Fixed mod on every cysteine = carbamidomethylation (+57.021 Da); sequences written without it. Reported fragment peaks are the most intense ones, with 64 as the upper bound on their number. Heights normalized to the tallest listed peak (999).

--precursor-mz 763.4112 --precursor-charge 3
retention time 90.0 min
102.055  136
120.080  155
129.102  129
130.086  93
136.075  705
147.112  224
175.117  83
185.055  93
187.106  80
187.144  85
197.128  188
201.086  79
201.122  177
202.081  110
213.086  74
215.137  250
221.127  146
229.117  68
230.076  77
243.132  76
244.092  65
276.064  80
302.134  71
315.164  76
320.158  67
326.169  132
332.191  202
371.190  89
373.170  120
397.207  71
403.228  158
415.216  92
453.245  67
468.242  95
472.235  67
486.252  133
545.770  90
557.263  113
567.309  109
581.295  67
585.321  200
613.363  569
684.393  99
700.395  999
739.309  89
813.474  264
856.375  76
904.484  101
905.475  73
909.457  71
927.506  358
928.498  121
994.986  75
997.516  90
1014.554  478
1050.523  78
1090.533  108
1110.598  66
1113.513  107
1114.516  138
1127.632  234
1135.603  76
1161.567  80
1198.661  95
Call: LTEAAVVENYALSNISPLAGQK (firm)
PTMs: none
Chemical formula: C101H166N26O34
Calculated monoisotopic mass: 2287.2060 Da
Precursor mass error: +2.5 ppm
Cleavages seen: 14 of 21
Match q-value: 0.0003
Precursor neutral mass: 2287.212 Da
Stretches of unproven order: L1-T2, E3-A4, E8-Y10, S13-N14, P17-L18, G20-Q21
Annotation: 147.112 (y(1)) | 332.191 (y(3)) | 403.228 (y(4)) | 613.363 (y(6)) | 700.395 (y(7)) | 813.474 (y(8)) | 1014.554 (y(10)) | 1127.632 (y(11)) | 1198.661 (y(12)) | 215.137 (b(2)) | 415.216 (b(4)) | 486.252 (b(5)) | 585.321 (b(6)) | 684.393 (b(7)) | 1090.533 (b(10)) | 1161.567 (b(11)) | 129.102 (y(1)-H2O) | 130.086 (y(1)-NH3) | 315.164 (y(3)-NH3) | 997.516 (y(10)-NH3) | 1110.598 (y(11)-NH3) | 928.498 (y(18)-H2O^2+) | 197.128 (b(2)-H2O) | 326.169 (b(3)-H2O) | 397.207 (b(4)-H2O) | 468.242 (b(5)-H2O) | 567.309 (b(6)-H2O) | 909.457 (b(9)-H2O) | 187.144 (a(2)) | 201.086 (internal EA) | 201.122 (internal LS) | 202.081 (internal SN) | 229.117 (internal VE) | 244.092 (internal EN) | 302.134 (internal TEA) | 371.190 (internal EAAV) | 373.170 (internal TEAA) | 102.055 (immonium E) | 136.075 (immonium Y)

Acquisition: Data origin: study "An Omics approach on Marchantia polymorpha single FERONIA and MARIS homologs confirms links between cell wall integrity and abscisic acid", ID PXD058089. Biological source: Marchantia polymorpha. Sample details: run type: fraction series; material: thallus with rhizoids; pooled conditions: Tak-1, Tak-2, Mpfer-1, Mpmri-1; extract: strong cation exchange fractionation; fraction: SCX fraction 5. The digestion used trypsin. Acquisition: HCD on Q Exactive Plus.